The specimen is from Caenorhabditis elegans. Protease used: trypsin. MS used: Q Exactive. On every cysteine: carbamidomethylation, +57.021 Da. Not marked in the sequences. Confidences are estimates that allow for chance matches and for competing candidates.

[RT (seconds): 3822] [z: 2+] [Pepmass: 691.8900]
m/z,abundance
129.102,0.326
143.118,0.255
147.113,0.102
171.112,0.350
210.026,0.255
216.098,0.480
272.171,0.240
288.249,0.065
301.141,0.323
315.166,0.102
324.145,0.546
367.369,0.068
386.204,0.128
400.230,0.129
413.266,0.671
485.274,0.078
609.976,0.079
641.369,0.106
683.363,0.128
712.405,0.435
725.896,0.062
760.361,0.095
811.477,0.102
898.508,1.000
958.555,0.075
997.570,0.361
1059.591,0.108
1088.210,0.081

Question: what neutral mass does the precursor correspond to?
(m/z − 1.00728) × 2 = 1381.765 Da.

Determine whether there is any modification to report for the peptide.
No, nothing to report.

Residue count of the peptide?
Residues: 13.

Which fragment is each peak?
* 143.118 = a2+
* 171.112 = b2+
* 216.098 = int(SQ)
* 272.171 = y2+
* 315.166 = int(VSQ)
* 386.204 = b4+
* 400.230 = y3+
* 485.274 = b5+
* 641.369 = y5+
* 712.405 = y6+
* 811.477 = y7+
* 898.508 = y8+
* 997.570 = y9+

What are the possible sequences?
AVSQVSVAQIQPR
P(correct): 99%

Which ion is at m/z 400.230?
That peak, m/z 400.230, is y3+: the last 3 residues (QPR), charge 1+.